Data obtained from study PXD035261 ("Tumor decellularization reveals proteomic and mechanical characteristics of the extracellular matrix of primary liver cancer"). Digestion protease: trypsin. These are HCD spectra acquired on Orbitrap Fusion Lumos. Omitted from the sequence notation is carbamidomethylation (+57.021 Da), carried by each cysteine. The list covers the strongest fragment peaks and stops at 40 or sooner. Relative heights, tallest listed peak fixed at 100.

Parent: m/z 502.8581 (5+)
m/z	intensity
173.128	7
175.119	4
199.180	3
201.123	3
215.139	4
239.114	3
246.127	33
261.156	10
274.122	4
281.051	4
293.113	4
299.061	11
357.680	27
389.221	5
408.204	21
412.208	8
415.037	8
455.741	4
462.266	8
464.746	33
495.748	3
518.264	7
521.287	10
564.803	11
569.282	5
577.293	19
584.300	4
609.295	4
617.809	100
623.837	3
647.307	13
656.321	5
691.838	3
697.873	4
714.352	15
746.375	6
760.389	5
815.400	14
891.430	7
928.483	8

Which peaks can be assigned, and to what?
int. SI-28 at 173.128 | y1 at 175.119 | int. SI at 201.123 | int. LT at 215.139 | int. TH at 239.114 | int. YE at 293.113 | y6(2+) at 357.680 | b3 at 389.221 | y7(2+) at 408.204 | y8-18(2+) at 455.741 | y4 at 462.266 | y8(2+) at 464.746 | b4 at 518.264 | y9(2+) at 521.287 | y10(2+) at 564.803 | y5 at 577.293 | y15(3+) at 584.300 | b5 at 647.307 | b10(2+) at 656.321 | b11(2+) at 691.838 | y6 at 714.352 | y13(2+) at 746.375 | b6 at 760.389 | y7 at 815.400 | b7 at 891.430 | y8 at 928.483

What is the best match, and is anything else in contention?
KM[Oxidation]LEEIMKYEASILTHDSSIR (99%)

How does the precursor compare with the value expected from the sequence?
Theoretical m/z 502.8584; mass error -0.6 ppm.

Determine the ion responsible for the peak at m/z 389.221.
Ion: b3. m/z: 389.221. Corresponds to the first 3 residues (KML), charge 1+.

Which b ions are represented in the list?
b3, b4, b5, b6, b7, b10 and b11.

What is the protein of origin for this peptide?
Fibrinogen gamma chain (FGG, P02679), residues 114 to 134.